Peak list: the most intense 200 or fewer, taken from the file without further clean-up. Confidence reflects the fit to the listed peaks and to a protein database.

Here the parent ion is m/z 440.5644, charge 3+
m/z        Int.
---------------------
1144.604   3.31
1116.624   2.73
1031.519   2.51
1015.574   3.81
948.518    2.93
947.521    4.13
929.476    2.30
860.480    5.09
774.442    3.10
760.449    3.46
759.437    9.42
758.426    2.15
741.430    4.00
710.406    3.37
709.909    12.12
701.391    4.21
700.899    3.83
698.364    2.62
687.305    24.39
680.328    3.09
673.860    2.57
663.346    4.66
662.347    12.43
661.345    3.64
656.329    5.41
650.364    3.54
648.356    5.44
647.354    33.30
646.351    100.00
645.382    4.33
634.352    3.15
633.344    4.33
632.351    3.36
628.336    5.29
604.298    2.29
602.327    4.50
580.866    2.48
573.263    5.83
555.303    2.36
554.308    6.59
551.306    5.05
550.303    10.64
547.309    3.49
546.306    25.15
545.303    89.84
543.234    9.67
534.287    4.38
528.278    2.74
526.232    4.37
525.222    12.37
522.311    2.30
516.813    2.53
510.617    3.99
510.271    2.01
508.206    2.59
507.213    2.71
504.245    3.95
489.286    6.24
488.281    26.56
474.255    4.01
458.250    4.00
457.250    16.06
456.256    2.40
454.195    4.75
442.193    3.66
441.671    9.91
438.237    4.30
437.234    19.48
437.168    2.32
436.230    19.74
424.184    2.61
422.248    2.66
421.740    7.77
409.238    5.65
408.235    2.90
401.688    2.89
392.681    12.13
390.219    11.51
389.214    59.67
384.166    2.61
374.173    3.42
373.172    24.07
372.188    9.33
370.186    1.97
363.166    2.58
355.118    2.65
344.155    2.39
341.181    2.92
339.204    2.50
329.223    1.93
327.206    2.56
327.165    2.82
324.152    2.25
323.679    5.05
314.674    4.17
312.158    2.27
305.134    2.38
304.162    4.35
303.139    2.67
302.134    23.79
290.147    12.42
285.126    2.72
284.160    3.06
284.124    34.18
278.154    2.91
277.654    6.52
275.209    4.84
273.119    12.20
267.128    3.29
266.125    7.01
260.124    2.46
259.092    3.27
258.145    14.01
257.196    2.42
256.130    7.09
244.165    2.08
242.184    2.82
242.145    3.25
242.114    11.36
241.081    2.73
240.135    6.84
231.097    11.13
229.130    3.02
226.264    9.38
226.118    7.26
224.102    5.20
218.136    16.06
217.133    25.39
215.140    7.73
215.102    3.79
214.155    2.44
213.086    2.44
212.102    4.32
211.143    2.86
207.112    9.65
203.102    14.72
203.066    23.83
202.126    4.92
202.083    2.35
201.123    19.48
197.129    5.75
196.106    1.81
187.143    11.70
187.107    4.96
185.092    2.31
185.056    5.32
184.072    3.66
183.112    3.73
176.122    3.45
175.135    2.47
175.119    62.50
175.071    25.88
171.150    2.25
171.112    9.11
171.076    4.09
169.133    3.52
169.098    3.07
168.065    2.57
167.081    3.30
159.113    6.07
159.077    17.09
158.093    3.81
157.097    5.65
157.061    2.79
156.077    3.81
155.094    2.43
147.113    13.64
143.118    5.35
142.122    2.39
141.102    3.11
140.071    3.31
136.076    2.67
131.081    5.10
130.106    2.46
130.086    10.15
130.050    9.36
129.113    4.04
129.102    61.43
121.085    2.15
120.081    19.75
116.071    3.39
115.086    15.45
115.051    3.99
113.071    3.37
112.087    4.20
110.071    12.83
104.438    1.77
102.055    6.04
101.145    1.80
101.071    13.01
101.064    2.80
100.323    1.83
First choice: DSVASTITGVVDR, probability 0.99
Mods: none
Elemental formula: C54H94N16O22
Calculated mass: 1318.6729 Da
Error: -1.1 ppm
Matched intensity: 55%
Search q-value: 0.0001
Observed mass: 1318.671 Da
Explained peaks: 175.119 = y1; 290.147 = y2; 389.214 = y3; 488.281 = y4; 545.303 = y5; 646.351 = y6; 323.679 = y6++; 759.437 = y7; 860.480 = y8; 947.521 = y9; 203.066 = b2; 302.134 = b3; 373.172 = b4; 158.093 = y1-NH3; 273.119 = y2-NH3; 372.188 = y3-NH3; 528.278 = y5-NH3; 628.336 = y6-H2O; 314.674 = y6-H2O++; 741.430 = y7-H2O; 421.740 = y8-H2O++; 550.303 = y11-H2O++; 185.056 = b2-H2O; 284.124 = b3-H2O; 442.193 = b5-H2O; 543.234 = b6-H2O; 656.329 = b7-H2O; 175.071 = a2; 129.102 = GV-CO internal; 131.081 = AS-CO internal; 143.118 = VA-CO internal; 157.097 = GV internal; 159.077 = AS internal; 159.113 = SV-CO internal; 169.098 = SV-H2O internal; 171.112 = VA internal; 187.107 = SV internal; 187.143 = TI-CO internal; 197.129 = TI-H2O internal; 215.102 = VD internal; 215.140 = TI internal; 240.135 = SVA-H2O internal; 242.114 = AST-H2O internal; 258.145 = SVA internal; 260.124 = AST internal; 112.087 = immonium R-NH3; 129.113 = immonium R; 176.122 = y1 isotope; 285.126 = b3-H2O isotope; 303.139 = b3 isotope; 374.173 = b4 isotope; 390.219 = y3 isotope; 489.286 = y4 isotope; 546.306 = y5 isotope; 547.309 = y5 2nd isotope; 647.354 = y6 isotope; 648.356 = y6 2nd isotope; 948.518 = y9 isotope

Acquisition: Peptides were generated by digestion with trypsin. Instrument of acquisition: Orbitrap Exploris 480.